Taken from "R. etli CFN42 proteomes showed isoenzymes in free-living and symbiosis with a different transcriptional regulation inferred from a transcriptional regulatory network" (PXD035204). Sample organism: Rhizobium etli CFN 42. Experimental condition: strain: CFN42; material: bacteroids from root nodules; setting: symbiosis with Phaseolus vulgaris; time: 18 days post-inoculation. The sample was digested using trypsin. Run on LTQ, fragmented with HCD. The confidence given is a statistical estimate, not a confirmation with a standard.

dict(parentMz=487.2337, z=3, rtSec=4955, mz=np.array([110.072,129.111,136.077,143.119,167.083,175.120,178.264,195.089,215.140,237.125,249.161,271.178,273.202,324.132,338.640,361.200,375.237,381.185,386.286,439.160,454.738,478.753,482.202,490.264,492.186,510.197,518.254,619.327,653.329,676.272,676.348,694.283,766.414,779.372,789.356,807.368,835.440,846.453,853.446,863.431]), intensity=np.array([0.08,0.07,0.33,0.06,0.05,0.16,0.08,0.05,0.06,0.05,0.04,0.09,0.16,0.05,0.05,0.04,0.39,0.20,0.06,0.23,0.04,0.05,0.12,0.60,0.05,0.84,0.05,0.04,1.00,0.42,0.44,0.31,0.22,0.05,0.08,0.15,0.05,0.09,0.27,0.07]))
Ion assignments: 175.120 = y1 | 375.237 = y3 | 490.264 = y4 | 653.329 = y5 | 766.414 = y6 | 853.446 = y7 | 195.089 = b2 | 324.132 = b3 | 439.160 = b4 | 510.197 = b5 | 694.283 = b7 | 807.368 = b8 | 271.178 = y2-NH3 | 237.125 = y4-NH3++ | 835.440 = y7-H2O | 492.186 = b5-H2O | 676.272 = b7-H2O | 338.640 = b7-H2O++ | 789.356 = b8-H2O | 482.202 = a5 | 779.372 = a8 | 110.072 = H immonium | 136.077 = Y immonium
Top candidate: HGEDAPSLYDSLR - firm, 99%
Formula: C62H94N18O23 | Calculated monoisotopic mass: 1458.6739 Da | Matched intensity: 78% | Bond coverage: 10 of 12 | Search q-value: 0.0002 | Source protein: Aminomethyltransferase protein (Glycine cleavage) (RHE_CH01404, Q2KAC9) | Position in protein: 132-144 | Taxon: Rhizobium etli | Precursor neutral mass: 1458.679 Da | Residues whose order the peaks leave open: H1-G2, S11-L12